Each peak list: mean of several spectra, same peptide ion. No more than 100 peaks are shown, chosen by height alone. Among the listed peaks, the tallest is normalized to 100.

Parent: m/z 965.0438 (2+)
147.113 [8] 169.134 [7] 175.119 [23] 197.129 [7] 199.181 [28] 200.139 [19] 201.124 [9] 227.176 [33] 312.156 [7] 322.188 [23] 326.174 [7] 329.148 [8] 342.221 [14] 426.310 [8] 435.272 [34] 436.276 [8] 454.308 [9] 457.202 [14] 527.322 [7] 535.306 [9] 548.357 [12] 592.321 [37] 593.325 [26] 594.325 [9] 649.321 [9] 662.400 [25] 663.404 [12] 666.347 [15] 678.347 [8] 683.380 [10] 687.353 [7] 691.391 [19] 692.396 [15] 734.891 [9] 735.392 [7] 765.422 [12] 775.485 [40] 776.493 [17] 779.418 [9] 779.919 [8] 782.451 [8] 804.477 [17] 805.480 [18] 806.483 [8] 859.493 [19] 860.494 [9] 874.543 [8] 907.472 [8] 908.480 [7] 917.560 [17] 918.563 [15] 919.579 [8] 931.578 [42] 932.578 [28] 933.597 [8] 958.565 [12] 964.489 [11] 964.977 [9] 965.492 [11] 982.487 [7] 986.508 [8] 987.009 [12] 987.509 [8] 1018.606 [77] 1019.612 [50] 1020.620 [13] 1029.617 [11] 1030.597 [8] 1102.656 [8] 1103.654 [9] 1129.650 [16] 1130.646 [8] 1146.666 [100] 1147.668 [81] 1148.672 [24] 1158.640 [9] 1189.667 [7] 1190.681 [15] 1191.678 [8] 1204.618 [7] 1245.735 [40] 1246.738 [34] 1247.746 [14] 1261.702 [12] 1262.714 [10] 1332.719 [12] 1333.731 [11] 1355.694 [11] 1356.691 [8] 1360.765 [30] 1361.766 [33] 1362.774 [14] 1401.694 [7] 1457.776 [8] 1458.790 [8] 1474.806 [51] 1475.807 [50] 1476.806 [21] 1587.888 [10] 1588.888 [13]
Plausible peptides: {"LLN[+0.9840]LNDVQSGVLNIIFR": "more likely than not, 80%", "LLNLN[+0.9840]DVQSGVLNIIFR": "less likely, 15%"}
Too few site-determining ions to place the modification firmly.
Protein match: Uncharacterized protein YjgR (yjgR, P39342)
Protein's organism: Escherichia coli
Fragment ions for the first candidate: 175.119 = y(1)+, 199.181 = a(2)+, 227.176 = b(2)+, 322.188 = y(2)+, 329.148 = int. NDV, 435.272 = y(3)+, 436.276 = y(3)+ iso1, 454.308 = int. LNII, 457.202 = int. NDVQ, 548.357 = y(4)+, 662.400 = y(5)+, 663.404 = y(5)+ iso1, 666.347 = b(6)-H2O+, 765.422 = b(7)-H2O+, 775.485 = y(6)+, 776.493 = y(6)+ iso1, 931.578 = y(8)+, 932.578 = y(8)+ iso1, 933.597 = y(8)+ iso2, 1018.606 = y(9)+, 1019.612 = y(9)+ iso1, 1020.620 = y(9)+ iso2, 1146.666 = y(10)+, 1147.668 = y(10)+ iso1, 1148.672 = y(10)+ iso2, 1245.735 = y(11)+, 1246.738 = y(11)+ iso1, 1247.746 = y(11)+ iso2, 1360.765 = y(12)+, 1361.766 = y(12)+ iso1, 1362.774 = y(12)+ iso2, 1457.776 = y(13)-NH3+, 1458.790 = y(13)-NH3+ iso1, 1474.806 = y(13)+, 1475.807 = y(13)+ iso1, 1476.806 = y(13)+ iso2, 1587.888 = y(14)+, 1588.888 = y(14)+ iso1

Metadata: The sample analysed here came from Escherichia coli. Fragmented by HCD.